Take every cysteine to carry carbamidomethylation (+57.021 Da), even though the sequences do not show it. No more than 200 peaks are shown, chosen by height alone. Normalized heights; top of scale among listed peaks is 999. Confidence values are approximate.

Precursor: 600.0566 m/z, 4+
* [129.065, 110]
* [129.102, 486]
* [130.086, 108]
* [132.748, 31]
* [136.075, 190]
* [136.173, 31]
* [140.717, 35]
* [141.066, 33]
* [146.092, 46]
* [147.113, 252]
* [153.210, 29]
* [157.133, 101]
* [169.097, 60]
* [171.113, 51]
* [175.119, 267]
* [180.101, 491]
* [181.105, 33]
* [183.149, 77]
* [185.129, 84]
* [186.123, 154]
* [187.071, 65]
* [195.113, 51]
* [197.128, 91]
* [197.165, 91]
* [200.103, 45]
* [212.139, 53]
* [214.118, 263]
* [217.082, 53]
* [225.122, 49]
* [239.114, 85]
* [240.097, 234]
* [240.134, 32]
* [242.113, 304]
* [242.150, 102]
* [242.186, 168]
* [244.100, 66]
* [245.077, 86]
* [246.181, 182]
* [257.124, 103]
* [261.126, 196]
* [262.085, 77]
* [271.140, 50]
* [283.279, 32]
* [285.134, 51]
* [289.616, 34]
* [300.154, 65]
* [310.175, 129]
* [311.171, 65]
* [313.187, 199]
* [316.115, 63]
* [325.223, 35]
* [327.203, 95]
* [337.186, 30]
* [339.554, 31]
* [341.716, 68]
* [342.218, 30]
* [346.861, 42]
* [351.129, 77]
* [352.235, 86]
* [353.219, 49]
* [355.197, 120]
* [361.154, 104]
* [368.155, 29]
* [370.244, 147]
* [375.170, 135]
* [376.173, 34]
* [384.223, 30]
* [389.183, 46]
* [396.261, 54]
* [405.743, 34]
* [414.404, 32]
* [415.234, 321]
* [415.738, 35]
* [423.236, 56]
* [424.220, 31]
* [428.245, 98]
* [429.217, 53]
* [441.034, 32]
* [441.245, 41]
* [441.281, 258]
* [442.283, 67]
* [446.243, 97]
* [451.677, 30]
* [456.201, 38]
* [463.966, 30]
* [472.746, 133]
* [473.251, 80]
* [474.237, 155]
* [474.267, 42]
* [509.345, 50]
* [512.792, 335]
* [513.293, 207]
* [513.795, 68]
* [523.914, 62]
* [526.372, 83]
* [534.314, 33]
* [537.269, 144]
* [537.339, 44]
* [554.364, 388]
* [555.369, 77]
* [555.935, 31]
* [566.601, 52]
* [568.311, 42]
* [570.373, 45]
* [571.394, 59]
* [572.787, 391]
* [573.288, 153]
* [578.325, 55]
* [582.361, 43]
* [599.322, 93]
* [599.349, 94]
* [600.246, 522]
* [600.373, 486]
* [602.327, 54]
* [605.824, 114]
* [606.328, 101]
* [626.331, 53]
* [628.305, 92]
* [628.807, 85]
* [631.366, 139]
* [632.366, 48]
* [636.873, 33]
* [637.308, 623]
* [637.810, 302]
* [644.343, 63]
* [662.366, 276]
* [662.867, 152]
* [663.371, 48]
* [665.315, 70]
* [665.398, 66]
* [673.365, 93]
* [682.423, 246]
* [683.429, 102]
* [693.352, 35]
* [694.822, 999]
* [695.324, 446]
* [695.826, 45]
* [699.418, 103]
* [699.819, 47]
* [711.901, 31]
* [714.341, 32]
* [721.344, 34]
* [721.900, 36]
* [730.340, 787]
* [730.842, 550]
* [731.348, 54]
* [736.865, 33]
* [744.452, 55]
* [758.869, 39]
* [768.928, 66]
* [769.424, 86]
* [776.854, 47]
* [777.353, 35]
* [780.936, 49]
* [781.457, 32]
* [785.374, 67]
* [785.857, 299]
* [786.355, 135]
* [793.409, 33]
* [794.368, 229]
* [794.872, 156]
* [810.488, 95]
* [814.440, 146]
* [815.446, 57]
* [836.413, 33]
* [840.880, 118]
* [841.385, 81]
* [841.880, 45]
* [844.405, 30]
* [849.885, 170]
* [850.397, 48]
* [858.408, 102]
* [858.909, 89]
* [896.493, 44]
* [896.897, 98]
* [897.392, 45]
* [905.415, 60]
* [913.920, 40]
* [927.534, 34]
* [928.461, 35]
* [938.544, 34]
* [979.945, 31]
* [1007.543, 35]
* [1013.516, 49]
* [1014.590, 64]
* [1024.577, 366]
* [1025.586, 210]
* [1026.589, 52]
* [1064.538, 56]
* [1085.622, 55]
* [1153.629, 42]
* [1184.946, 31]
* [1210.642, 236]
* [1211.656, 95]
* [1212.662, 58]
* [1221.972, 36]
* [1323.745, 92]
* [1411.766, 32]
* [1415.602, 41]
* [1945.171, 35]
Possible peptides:
1. KIQALQQQADEAEDRAQGLQ[Deamidated]R, toss-up, 60%
2. KIQALQQQADEAEDRAQ[Deamidated]GLQR, long shot, 35%
The peaks do not settle the modification site.
From protein: Tropomyosin alpha-4 chain (TPM4, P67936)
Location: 13-33
Observed mass: 2396.197 Da
Marked peaks (top candidate): internal AL-CO = 157.13 | internal GL = 171.11 | y1 = 175.12 | internal AL = 185.13 | internal AD = 187.07 | internal QA = 200.10 | b4-H2O++ = 212.14 | internal DE-CO = 217.08 | internal IQ = 242.15 | b2 = 242.19 | internal DE = 245.08 | internal QQ = 257.12 | internal GLQ[Deamidated] = 300.15 | internal IQA = 313.19 | internal ADE = 316.12 | y6++ = 337.19 | b6++ = 341.72 | b6++ isotope = 342.22 | b3-H2O = 352.24 | b3-NH3 = 353.22 | b3 = 370.24 | b7++ = 405.74 | y7++ = 415.23 | y7++ isotope = 415.74 | internal QALQ = 441.25 | b4 = 441.28 | b4 isotope = 442.28 | y8++ = 472.75 | y8++ isotope = 473.25 | y4 = 474.27 | a5 = 526.37 | y9++ = 537.27 | b5-NH3 = 537.34 | b5 = 554.36 | b5 isotope = 555.37 | y10++ = 572.79 | y10++ isotope = 573.29 | y5 = 602.33 | y11-H2O++ = 628.31 | y11-H2O++ isotope = 628.81 | y11++ = 637.31 | y11++ isotope = 637.81 | b6-NH3 = 665.40 | y6 = 673.37 | b6 = 682.42 | b6 isotope = 683.43 | y12++ = 694.82 | y12++ isotope = 695.32 | y12++ 2nd isotope = 695.83 | y13++ = 730.34 | y13++ isotope = 730.84 | y13++ 2nd isotope = 731.35 | y14-NH3++ = 785.86 | y14-NH3++ isotope = 786.36 | y14++ = 794.37 | y14++ isotope = 794.87 | b7 = 810.49 | y15-NH3++ = 849.89 | y16-NH3++ = 913.92 | b8 = 938.54

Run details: Sample organism: Homo sapiens. Sample conditions: clinical group: histologically normal; time: fetal; material: heart; extract: basic reversed-phase peptide fractionation; method: basic reversed-phase fractionation, LTQ Orbitrap Elite; fraction: 12. The digesting enzyme was trypsin. Fragmentation = HCD.